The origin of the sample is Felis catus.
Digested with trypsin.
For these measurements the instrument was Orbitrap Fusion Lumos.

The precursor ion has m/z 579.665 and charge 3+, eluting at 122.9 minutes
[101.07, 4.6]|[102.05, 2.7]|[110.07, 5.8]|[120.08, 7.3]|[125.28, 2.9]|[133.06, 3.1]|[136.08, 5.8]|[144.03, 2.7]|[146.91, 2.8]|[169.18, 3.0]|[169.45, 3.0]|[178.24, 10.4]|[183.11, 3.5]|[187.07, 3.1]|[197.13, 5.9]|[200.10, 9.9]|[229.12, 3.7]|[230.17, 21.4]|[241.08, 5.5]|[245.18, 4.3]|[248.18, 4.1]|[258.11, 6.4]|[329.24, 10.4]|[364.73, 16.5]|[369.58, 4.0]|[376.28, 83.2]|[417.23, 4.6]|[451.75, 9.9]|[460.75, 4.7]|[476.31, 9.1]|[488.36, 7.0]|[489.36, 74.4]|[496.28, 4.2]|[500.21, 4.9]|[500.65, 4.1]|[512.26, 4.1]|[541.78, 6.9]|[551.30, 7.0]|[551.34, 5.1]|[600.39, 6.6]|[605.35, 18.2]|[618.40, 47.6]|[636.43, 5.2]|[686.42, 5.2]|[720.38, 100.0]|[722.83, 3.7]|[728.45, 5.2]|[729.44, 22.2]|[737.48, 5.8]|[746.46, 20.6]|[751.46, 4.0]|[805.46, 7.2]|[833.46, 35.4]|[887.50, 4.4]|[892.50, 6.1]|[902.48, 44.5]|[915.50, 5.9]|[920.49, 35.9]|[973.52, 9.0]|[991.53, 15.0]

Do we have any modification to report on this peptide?
Yes, it is modified: a TMT 6/10/11-plex tag on the N-terminus and a TMT 6/10/11-plex tag on K11.

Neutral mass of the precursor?
1735.973 Da, i.e. (m/z − 1.00728) × 3.

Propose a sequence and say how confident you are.
1. [TMT6plex]-VFEDLSAQELK[TMT6plex]: 0.99

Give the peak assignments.
- 101.07: immonium Q
- 102.05: immonium E
- 120.08: immonium F
- 200.10: internal-AQ
- 229.12: internal-DL
- 230.17: intact tag
- 245.18: y2++
- 258.11: internal-QE
- 329.24: b1+
- 364.73: y4-H2O++
- 376.28: y1+
- 476.31: b2+
- 489.36: y2+
- 600.39: y3-H2O+
- 605.35: b3+
- 618.40: y3+
- 720.38: b4+
- 728.45: y4-H2O+
- 729.44: y4-NH3+
- 746.46: y4+
- 805.46: a5+
- 833.46: b5+
- 887.50: y6-NH3+
- 892.50: a6+
- 902.48: b6-H2O+
- 920.49: b6+
- 973.52: b7-H2O+
- 991.53: b7+